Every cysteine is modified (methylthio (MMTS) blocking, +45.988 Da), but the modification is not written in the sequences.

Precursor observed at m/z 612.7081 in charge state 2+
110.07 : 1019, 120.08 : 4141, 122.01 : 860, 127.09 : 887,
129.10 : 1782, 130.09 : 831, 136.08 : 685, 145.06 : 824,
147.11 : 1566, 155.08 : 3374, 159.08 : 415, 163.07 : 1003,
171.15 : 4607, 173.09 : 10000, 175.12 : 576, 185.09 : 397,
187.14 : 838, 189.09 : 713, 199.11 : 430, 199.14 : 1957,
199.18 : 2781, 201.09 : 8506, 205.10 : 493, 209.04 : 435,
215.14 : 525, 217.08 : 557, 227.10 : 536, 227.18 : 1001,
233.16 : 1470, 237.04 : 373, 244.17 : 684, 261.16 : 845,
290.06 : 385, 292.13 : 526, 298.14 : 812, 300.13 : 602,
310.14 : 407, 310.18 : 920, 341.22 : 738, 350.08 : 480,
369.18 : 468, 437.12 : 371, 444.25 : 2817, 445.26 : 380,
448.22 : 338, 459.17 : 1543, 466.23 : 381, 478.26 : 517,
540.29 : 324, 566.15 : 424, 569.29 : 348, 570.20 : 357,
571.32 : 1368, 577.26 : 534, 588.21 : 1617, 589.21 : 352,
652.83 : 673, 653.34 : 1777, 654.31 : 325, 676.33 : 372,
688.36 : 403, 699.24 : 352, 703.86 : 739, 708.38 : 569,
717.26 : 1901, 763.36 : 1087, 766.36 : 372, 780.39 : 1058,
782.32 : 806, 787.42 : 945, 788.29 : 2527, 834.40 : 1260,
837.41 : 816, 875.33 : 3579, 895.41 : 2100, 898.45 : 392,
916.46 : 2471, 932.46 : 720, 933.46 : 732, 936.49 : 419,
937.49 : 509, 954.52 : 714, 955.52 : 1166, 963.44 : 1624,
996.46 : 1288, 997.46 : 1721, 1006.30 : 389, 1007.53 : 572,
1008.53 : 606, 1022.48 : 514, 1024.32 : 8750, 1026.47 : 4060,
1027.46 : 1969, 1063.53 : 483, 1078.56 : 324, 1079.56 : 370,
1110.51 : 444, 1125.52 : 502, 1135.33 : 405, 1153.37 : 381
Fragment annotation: y1-H2O = 129.10, y1-NH3 = 130.09, Y immonium = 136.08, y1 = 147.11, a2 = 173.09, b2 = 201.09, y2 = 310.18, b3 = 350.08, b4 = 437.12, y3 = 459.17, y4 = 588.21, y5-H2O = 699.24, y5 = 717.26, y6 = 788.29, y7 = 875.33, y8-H2O = 1006.30, y8 = 1024.32, y9 = 1153.37
Best candidate: AECSAEECYK
Chance of being right: 99%
Matched intensity: 37%; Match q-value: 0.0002; Observed mass: 1223.402 Da; Residues whose order the peaks leave open: none

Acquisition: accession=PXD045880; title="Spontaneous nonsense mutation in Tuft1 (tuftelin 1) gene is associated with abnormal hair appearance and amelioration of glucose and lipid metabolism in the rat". Sampled organism(s): Rattus norvegicus. Sample conditions: strain: BXH6 recombinant inbred; material: liver; genotype: Tuft1 nonsense mutant. Proteolysis: trypsin. Note that the data were acquired on Orbitrap Exploris 480 with HCD fragmentation.